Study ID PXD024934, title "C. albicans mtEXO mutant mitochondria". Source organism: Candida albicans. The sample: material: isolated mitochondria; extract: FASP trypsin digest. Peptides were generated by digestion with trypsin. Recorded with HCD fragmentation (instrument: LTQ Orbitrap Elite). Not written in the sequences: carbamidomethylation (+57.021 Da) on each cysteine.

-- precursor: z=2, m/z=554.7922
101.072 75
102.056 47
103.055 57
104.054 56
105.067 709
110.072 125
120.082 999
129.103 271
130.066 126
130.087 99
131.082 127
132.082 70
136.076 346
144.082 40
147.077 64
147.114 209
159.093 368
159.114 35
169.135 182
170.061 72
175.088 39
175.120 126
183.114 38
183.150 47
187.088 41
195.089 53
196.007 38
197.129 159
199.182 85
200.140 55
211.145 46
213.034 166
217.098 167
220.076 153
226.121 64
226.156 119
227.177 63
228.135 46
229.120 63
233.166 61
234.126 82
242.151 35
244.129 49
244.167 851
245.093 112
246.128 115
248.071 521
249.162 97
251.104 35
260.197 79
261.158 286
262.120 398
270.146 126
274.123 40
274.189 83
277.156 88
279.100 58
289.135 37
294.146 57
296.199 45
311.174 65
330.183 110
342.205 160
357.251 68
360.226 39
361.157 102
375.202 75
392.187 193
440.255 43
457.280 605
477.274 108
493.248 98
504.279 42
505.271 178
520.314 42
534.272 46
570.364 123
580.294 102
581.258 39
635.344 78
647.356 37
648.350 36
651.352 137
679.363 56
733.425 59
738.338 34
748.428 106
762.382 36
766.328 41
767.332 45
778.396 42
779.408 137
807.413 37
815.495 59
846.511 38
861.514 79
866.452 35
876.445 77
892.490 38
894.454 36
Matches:
- SCIIDYIPK - near certain, 99%
Mods: only the fixed ones
Calculated monoisotopic mass: 1107.5634 Da
Precursor error: +5.8 ppm
Share of listed intensity explained: 29%
Bond coverage: 7 of 8
Neutral mass: 1107.570 Da
Order not shown by the fragments: S1-C2
Explained peaks: 129.10 -> y1-H2O; 130.09 -> y1-NH3; 136.08 -> imm. Y; 147.11 -> y1; 220.08 -> a2; 226.16 -> y2-H2O; 244.17 -> y2; 248.07 -> b2; 342.21 -> int(IID); 357.25 -> y3; 361.16 -> b3; 392.19 -> int(IDY); 505.27 -> int(IIDY); 520.31 -> y4; 635.34 -> y5; 748.43 -> y6; 861.51 -> y7
Probably mixed in: FNLYIPVNK, charge 2, m/z 554.32; its peaks: 261.16 -> y2; 262.12 -> b2; 360.23 -> y3; 375.20 -> b3; 457.28 -> y4; 570.36 -> y5; 651.35 -> b5; 733.43 -> y6; 846.51 -> y7